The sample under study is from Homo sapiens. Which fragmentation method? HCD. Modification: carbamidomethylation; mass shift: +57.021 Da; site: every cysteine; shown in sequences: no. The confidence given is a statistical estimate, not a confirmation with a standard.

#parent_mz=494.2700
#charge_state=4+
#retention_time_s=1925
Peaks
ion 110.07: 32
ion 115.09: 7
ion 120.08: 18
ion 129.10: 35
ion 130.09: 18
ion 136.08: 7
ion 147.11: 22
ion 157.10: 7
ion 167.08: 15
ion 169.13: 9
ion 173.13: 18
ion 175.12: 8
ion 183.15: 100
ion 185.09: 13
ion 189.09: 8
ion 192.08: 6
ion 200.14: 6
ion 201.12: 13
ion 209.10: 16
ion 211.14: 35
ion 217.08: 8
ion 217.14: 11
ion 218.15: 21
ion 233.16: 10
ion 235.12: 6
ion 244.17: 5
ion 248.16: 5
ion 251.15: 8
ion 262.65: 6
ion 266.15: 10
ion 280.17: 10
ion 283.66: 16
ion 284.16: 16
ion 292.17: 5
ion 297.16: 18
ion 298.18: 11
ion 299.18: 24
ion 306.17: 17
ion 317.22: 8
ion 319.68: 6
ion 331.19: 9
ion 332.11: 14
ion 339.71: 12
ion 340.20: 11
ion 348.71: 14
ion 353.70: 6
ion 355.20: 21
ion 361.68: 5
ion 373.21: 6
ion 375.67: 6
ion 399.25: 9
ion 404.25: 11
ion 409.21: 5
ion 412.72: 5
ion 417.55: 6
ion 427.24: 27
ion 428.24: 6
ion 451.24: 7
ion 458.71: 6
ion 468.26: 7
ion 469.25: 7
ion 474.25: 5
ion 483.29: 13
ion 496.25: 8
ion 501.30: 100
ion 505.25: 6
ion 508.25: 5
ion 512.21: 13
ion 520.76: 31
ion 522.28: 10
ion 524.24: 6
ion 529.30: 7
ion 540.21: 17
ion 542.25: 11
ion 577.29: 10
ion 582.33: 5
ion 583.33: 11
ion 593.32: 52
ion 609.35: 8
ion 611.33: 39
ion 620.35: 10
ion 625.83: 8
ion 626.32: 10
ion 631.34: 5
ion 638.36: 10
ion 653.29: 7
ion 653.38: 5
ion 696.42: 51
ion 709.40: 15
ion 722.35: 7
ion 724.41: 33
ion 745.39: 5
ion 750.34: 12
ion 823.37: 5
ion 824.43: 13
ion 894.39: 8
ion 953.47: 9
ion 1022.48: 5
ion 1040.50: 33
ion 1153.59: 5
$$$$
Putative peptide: (+42.01)-KKQPSLPLSEDAHPSVAK
Certainty: strong, 90%
Alternative assignments: none
Modified residues: acetylation on the N-terminus | Elemental formula: C87H144N24O28 | Calculated mass: 1973.0582 Da | Explained intensity: 38% | Species: Homo sapiens
Peak labels: 110.07 [imm. H], 129.10 [y(1)-H2O], 130.09 [y(1)-NH3], 147.11 [y(1)], 200.14 [y(2)-H2O], 201.12 [y(2)-NH3], 218.15 [y(2)], 251.15 [y(5)++], 266.15 [int. PSV-H2O], 280.17 [int. PSL-H2O], 284.16 [int. PSV], 298.18 [int. PSL], 317.22 [y(3)], 319.68 [y(6)++], 332.11 [int. SED], 355.20 [y(7)++], 404.25 [y(4)], 412.72 [y(8)++], 417.55 [y(12)+++], 483.29 [y(5)-H2O], 501.30 [y(5)], 520.76 [y(10)++], 542.25 [int. PLSED], 577.29 [y(11)++], 620.35 [y(6)-H2O], 625.83 [y(12)++], 638.36 [y(6)], 709.40 [y(7)], 824.43 [y(8)], 953.47 [y(9)], 1022.48 [y(10)-H2O], 1040.50 [y(10)], 1153.59 [y(11)]